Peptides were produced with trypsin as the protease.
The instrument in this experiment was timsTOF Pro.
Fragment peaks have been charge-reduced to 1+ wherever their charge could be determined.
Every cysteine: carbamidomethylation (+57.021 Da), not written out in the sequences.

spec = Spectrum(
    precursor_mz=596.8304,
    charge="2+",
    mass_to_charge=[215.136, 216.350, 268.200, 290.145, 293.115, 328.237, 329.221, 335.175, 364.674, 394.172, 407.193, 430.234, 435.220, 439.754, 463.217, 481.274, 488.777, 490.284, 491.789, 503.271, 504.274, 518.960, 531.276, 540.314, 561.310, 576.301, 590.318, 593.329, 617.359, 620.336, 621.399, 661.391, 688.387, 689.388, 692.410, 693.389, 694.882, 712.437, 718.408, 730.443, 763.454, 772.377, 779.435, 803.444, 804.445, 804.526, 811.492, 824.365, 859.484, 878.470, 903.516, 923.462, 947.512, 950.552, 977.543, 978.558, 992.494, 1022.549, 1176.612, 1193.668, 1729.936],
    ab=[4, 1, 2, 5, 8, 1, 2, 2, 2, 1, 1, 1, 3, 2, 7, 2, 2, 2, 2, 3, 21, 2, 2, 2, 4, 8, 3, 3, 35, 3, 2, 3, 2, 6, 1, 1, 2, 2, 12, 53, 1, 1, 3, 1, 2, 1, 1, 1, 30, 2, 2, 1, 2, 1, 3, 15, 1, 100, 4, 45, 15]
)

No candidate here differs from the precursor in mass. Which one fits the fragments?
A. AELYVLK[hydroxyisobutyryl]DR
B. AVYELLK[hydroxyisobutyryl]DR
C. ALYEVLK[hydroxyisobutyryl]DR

B

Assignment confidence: probable, 90%
Ions assigned: 290.145 -> y2; 504.274 -> y3; 617.359 -> y4; 730.443 -> y5; 859.484 -> y6; 1022.549 -> y7; 561.310 -> y8^2; 463.217 -> b4; 576.301 -> b5; 689.388 -> b6; 903.516 -> b7; 712.437 -> y5-H2O; 435.220 -> a4; 661.391 -> a6